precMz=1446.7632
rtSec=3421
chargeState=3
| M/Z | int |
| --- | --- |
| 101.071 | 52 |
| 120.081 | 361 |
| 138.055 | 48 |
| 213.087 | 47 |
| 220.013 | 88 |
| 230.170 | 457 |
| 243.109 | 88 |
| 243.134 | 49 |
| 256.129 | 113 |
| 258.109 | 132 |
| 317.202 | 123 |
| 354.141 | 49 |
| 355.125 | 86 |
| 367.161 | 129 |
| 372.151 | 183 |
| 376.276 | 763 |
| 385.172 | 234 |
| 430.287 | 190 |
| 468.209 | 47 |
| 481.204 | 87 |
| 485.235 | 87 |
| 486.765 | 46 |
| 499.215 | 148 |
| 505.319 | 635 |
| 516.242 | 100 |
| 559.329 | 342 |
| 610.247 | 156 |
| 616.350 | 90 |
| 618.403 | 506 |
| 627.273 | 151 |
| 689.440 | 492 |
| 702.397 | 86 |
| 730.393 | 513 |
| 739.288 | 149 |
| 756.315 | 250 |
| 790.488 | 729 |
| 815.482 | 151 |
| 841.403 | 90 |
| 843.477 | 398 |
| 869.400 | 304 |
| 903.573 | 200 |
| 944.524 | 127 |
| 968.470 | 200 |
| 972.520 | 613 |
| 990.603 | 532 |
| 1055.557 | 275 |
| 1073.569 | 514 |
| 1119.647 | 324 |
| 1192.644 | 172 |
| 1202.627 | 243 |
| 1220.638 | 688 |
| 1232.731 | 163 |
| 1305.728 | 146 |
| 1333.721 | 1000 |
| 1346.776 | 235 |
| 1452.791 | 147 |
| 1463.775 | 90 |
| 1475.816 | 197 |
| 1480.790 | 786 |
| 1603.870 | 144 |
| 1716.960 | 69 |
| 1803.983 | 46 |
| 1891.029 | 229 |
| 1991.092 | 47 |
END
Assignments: y1 = 376.28, y2 = 505.32, y3 = 618.40, y4 = 689.44, y5 = 790.49, y6 = 903.57, y7 = 990.60, y8 = 1119.65, y9 = 1232.73, y10 = 1346.78, y11 = 1475.82, y12 = 1603.87, y13 = 1716.96, y14 = 1803.98, y15 = 1891.03, b1 = 317.20, b2 = 430.29, b3 = 559.33, b4 = 616.35, b5 = 730.39, b6 = 843.48, b7 = 972.52, b8 = 1073.57, b9 = 1220.64, b10 = 1333.72, b11 = 1480.79, b8-H2O = 1055.56, b9-H2O = 1202.63, b11-NH3 = 1463.78, a5 = 702.40, a6 = 815.48, a7 = 944.52, a9 = 1192.64, a10 = 1305.73, a11 = 1452.79, internal NQ = 243.11, internal LE = 243.13, internal PGT = 256.13, internal QE = 258.11, internal ENQ-H2O = 354.14, internal ENQ = 372.15, internal PGTE = 385.17, internal NQEL = 485.24, internal PGTEN = 499.22, internal PGTENQ = 627.27, imm(Q) = 101.07, imm(F) = 120.08, cleaved tag = 230.17
Interpretation: [TMT6plex]-SLEGNLETFLFPGTENQELVSSLQENLESLTALEK[TMT6plex] (prob. 0.99)
Modifications: a TMT 6/10/11-plex tag on the N-terminus and a TMT 6/10/11-plex tag on K35
Monoisotopic mass: 4337.2572 Da
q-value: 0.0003
Source protein: Nestin (NES, P48681)
Position in protein: 638-672
Order not shown by the fragments: P12-V20

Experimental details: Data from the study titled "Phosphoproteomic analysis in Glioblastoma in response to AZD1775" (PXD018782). organism=Homo sapiens. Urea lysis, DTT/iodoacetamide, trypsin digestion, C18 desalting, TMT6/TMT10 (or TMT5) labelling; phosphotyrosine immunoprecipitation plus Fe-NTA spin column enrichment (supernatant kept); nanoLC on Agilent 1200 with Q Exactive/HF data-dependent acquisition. Digested with trypsin. Fragmentation type: HCD.